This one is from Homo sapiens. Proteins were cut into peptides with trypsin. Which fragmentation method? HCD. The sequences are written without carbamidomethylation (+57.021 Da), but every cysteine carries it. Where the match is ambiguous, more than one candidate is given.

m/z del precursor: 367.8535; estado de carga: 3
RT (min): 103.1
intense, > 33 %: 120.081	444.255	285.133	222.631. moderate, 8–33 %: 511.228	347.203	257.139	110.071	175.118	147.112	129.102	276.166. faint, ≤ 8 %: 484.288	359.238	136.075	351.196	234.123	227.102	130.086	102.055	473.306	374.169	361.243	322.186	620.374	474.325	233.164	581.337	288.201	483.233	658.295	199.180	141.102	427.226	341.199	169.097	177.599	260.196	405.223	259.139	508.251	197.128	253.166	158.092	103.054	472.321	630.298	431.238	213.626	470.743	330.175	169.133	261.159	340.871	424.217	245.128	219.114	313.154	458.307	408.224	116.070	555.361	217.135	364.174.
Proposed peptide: HFPEFPATR
Estimated probability: 0.99
Modifications: none; Molecular formula: C52H72N14O13; Calculated mass: 1100.5403 Da; Precursor mass error: -1.5 ppm; Matched intensity: 73%; Cleavages seen: 6 of 8; Taxon: Homo sapiens
Explained peaks: Imm-E (102.055); Imm-H (110.071); Imm-F (120.081); internal PA-CO (141.102); y1-NH3 (158.092); internal PA (169.097); y1 (175.118); y4-H2O 2+ (213.626); internal FP-CO (217.135); y4 2+ (222.631); internal PE (227.102); internal FP (245.128); a2 (257.139); y2-NH3 (259.139); y2 (276.166); b2 (285.133); y3-NH3 (330.175); y3 (347.203); b3-H2O (364.174); internal FPE (374.169); y4-NH3 (427.226); y4 (444.255); a4 (483.233); b4 (511.228); a5 (630.298); b5 (658.295)